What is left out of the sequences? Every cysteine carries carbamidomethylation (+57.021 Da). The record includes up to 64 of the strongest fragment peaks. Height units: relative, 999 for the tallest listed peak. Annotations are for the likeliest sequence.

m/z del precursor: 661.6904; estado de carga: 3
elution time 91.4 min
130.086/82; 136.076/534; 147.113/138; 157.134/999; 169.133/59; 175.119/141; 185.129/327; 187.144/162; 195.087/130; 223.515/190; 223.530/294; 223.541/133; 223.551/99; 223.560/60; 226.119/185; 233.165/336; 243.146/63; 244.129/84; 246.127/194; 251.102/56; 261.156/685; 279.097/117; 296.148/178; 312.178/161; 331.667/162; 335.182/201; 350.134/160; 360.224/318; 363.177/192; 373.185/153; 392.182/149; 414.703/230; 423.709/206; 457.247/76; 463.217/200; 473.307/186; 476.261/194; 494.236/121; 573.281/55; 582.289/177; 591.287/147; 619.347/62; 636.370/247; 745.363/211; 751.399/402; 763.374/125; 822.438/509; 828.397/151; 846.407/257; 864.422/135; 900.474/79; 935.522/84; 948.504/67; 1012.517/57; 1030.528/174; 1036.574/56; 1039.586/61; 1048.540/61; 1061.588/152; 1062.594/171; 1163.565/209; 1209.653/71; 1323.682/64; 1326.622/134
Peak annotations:
147.113,y1+ +K
261.156,y2+ +N
360.224,y3+ +V
473.307,y4+ +L
636.370,y5+ +Y
751.399,y6+ +D
822.438,y7+ +A
935.522,y8+ +L
1036.574,y9+ +T
1323.682,y12+ +DAT
185.129,b2+ +AL
1048.540,b11+
130.086,y1-NH3+
243.146,y2-H2O+
244.129,y2-NH3+
619.347,y5-NH3+
1030.528,b11-H2O+
157.134,a2+
195.087,int(GH)
226.119,int(PAG)
251.102,int(DY-CO)
279.097,int(DY)
350.134,int(ADY)
363.177,int(PAGH)
392.182,int(DYL)
463.217,int(LADY)
476.261,int(PAGHL)
591.287,int(PAGHLD)
136.076,Y immonium
Candidates:
1. ALPAGHLDATTLADYLVNK (confidence 0.99)
Elemental formula: C89H143N23O28 | Monoisotopic mass: 1982.0473 Da | Bond coverage: 11 of 18 | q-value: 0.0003 | Species: Cajanus cajan

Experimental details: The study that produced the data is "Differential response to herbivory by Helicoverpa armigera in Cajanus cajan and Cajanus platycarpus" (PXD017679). Source species: Cajanus cajan. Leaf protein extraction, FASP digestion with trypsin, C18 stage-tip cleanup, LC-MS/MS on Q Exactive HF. Conditions of this sample: material: leaf. Enzyme used for proteolysis: trypsin. Data acquired on Q Exactive HF.